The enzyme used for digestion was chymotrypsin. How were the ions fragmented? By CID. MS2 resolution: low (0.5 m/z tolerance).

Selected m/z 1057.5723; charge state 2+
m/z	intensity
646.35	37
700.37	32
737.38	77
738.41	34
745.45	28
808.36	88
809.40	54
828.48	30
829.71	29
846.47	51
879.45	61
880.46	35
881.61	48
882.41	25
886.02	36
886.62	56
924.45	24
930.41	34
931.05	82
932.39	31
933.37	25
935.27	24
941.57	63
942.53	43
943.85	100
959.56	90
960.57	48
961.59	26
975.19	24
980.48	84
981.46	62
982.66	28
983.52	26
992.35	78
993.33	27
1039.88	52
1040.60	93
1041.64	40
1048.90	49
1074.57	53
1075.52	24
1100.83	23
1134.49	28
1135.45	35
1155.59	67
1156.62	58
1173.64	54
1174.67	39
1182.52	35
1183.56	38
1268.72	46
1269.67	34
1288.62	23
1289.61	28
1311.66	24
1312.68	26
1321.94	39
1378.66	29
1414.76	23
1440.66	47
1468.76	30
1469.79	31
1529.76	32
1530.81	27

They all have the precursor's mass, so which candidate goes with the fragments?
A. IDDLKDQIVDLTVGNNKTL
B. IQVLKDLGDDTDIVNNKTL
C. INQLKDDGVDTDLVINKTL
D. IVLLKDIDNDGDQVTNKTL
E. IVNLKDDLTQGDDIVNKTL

Answer: A (IDDLKDQIVDLTVGNNKTL).

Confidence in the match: 99%
Identified fragments:
- y6, 646.35
- b6, 700.37
- y7, 745.45
- b7 or y8-H2O, 828.48
- y8, 846.47
- y16^2, 886.02
- b8-NH3, 924.45
- b8, 941.57
- b8+i, 942.53
- y9, 959.56
- y9+i, 960.57
- b9, 1040.60
- b9+i, 1041.64
- prec-H2O^2, 1048.90
- y10, 1074.57
- y10+i, 1075.52
- b10, 1155.59
- b10+i, 1156.62
- y11, 1173.64
- y11+i, 1174.67
- b11, 1268.72
- b11+i, 1269.67
- y13, 1414.76
- b13, 1468.76
- b13+i, 1469.79
- y14, 1529.76
- y14+i, 1530.81